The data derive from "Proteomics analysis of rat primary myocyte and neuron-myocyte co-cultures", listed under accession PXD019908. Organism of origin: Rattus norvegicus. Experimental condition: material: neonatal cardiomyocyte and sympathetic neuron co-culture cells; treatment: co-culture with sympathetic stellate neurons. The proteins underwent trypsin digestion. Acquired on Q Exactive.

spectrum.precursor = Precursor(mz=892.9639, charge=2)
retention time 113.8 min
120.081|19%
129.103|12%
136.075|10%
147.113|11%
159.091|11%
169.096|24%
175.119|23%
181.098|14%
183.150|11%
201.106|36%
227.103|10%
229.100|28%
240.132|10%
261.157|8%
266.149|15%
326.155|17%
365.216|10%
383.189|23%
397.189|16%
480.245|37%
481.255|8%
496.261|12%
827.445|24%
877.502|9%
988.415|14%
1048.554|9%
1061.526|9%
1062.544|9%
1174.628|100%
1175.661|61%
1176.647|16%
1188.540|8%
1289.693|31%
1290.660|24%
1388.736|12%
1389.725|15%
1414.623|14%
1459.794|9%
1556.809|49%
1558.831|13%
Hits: {"MPPAVDPAELFVLTER": "99%"}
Chemical formula: C81H129N19O24S
Calculated mass: 1783.9179 Da
Explained intensity: 63%
Cleavages seen: 8 of 15
Order taken from the database: P7-E9, L10-E15
Assignments: [(1174.628, "y10+"), (1556.809, "y14+"), (480.245, "int. PPAVD"), (201.106, "a2+"), (1289.693, "y11+"), (229.100, "b2+"), (827.445, "y15++"), (169.096, "int. PA"), (175.119, "y1+"), (383.189, "int. PAVD"), (120.081, "imm F"), (326.155, "b3+"), (397.189, "b4+"), (266.149, "int. PPA"), (1388.736, "y12+"), (496.261, "b5+"), (365.216, "int. PPAV"), (1459.794, "y13+"), (877.502, "y7+"), (261.157, "int. LF")]